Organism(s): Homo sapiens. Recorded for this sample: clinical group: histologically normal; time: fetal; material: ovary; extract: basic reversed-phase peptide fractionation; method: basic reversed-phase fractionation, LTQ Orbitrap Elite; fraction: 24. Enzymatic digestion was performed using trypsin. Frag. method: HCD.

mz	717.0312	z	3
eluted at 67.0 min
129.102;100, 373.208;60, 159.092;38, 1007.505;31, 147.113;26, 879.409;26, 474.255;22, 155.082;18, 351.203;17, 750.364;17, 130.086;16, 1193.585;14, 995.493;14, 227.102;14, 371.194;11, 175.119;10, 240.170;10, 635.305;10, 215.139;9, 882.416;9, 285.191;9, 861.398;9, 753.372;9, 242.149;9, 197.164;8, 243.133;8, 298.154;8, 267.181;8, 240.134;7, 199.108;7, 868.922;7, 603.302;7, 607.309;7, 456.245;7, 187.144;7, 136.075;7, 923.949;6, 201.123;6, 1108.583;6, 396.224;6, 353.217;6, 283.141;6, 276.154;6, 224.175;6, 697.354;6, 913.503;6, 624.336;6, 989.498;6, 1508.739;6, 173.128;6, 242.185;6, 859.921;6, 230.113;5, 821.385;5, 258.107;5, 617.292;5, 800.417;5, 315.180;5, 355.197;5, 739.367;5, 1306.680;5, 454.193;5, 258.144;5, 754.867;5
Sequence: (+43.01)-KLQEVDSLWKEFETPEK, probability 99%
Error: -1.0 ppm | Matched intensity: 71% | Organism: Homo sapiens | Precursor neutral mass: 2148.072 Da | Residues the ladder does not order: E4-V5
Fragment matches: [(147.113, "y1"), (276.154, "y2"), (373.208, "y3"), (474.255, "y4"), (603.302, "y5"), (750.364, "y6"), (879.409, "y7"), (1007.505, "y8"), (1193.585, "y9"), (1306.680, "y10"), (697.354, "y11^2"), (1508.739, "y12"), (754.867, "y12^2"), (868.922, "y14^2"), (989.498, "y16^2"), (285.191, "b2"), (129.102, "y1-18"), (130.086, "y1-17"), (258.144, "y2-18"), (355.197, "y3-18"), (456.245, "y4-18"), (861.398, "y7-18"), (859.921, "y14-18^2"), (923.949, "y15-18^2"), (267.181, "b2-18"), (396.224, "b3-17"), (624.336, "b5-17"), (739.367, "b6-17"), (173.128, "internal-SL-28"), (199.108, "internal-TP"), (201.123, "internal-SL"), (227.102, "internal-PE"), (230.113, "internal-QE-28"), (242.149, "internal-LQ"), (258.107, "internal-QE"), (315.180, "internal-WK"), (371.194, "internal-LQE"), (159.092, "immonium W")]